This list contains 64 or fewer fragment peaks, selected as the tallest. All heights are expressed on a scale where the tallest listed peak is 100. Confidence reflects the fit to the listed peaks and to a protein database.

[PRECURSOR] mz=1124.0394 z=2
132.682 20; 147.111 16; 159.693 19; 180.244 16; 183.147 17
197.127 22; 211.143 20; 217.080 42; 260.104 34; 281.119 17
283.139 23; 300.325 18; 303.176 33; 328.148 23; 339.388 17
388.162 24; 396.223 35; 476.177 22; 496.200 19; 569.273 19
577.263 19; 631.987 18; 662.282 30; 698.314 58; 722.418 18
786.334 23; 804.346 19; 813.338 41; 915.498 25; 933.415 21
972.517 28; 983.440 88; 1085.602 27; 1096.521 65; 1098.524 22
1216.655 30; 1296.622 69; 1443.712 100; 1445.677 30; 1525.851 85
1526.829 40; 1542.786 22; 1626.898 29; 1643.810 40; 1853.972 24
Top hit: SEMQQTVFSILGIDEHEQR
Confidence: 99%
PTMs: none; Formula: C95H151N27O34S; Theoretical neutral mass: 2246.0637 Da; Mass error: +0.2 ppm; Explained intensity: 50%; Backbone bonds with an ion: 12 of 18; Observed mass: 2246.064 Da; Residues the ladder does not order: S1-E2, M3-Q4, S9-I10, G12-I13, H16-E17, Q18-R19
Peak annotations: y12+ at 1443.71; y8+ at 983.44; y11+ at 1296.62; y9+ at 1096.52; y5+ at 698.31; b2+ at 217.08; y6+ at 813.34; y14+ at 1643.81; internal MQ at 260.10; y2+ at 303.18; internal MQQ at 388.16; b7-H2O+ at 786.33; b4+ at 476.18; y13+ at 1542.79; b8-H2O+ at 933.42; b7+ at 804.35; y4+ at 569.27

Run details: For digestion, trypsin was used. The instrument in this experiment was Q Exactive HF-X.